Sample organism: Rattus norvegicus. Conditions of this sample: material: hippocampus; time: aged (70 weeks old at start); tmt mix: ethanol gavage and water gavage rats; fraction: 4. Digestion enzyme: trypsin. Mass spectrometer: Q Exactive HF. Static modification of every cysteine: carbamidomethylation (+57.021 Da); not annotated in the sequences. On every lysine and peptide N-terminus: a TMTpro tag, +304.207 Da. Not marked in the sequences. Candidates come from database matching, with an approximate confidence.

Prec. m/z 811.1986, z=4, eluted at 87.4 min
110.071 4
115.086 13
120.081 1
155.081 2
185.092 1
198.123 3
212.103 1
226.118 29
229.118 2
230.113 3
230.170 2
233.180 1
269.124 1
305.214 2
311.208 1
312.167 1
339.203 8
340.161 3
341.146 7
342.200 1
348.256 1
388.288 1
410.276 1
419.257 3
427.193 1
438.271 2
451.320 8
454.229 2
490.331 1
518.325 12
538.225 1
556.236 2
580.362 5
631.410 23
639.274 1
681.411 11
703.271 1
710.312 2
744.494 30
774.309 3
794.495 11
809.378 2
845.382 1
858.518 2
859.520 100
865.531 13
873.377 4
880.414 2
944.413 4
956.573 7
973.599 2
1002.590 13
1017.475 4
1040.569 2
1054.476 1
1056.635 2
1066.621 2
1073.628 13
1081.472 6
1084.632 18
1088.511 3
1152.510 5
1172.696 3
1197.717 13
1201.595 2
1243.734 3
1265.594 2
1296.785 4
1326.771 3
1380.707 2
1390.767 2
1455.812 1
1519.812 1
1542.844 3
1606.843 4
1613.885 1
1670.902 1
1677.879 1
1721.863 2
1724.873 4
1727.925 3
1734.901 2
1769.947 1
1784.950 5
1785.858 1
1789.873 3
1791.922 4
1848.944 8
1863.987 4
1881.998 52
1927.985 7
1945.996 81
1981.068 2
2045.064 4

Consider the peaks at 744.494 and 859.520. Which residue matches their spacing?
Delta = 115.026; match: aspartate (D) (residue mass 115.027).

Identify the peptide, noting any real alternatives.
NVLLDPQLVPGGGASEM[Oxidation]AVAHALTEK
Estimated probability: 0.99
Alternative assignments: none

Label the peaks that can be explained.
859.52 b5, 1946.00 y17, 1882.00 y17-CH4SO, 744.49 b4, 226.12 internal PQ, 631.41 b3, 1084.63 b7, 1197.72 b8, 1002.59 y6, 865.53 y5, 1073.63 y7, 518.33 b2, 681.41 y3, 794.50 y4, 339.20 internal PQL, 451.32 y1, 1848.94 y16, 1927.99 y17-H2O, 956.57 b6, 341.15 internal DPQ, 580.36 y2, 1784.95 y16-CH4SO, 1791.92 y15, 110.07 H immonium, 2045.06 y18, 1606.84 y12, 1296.79 b9, 1172.70 y8, 1243.73 y9, 198.12 internal PQ-CO, 1727.93 y15-CH4SO, 419.26 b1, 1542.84 y12-CH4SO, 1326.77 y10-CH4SO, 340.16 internal PGGGA, 1390.77 y10, 1066.62 b7-H2O, 1056.64 a7, 1981.07 y18-CH4SO, 305.21 cleaved tag, 1734.90 y14, 438.27 internal PQLV, 454.23 internal LDPQ, 229.12 internal LD, 155.08 internal PG, 1519.81 y11, 212.10 internal PGG, 269.12 internal PGGG, 342.20 internal LLD, 1455.81 y11-CH4SO, 1677.88 y13, 490.33 a2, 1670.90 y14-CH4SO, 427.19 internal PGGGAS, 1613.89 y13-CH4SO

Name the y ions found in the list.
y1, y2, y3, y4, y5, y6, y7, y8, y9, y10, y11, y12, y13, y14, y15, y16, y17 and y18.

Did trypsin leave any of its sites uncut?
Zero.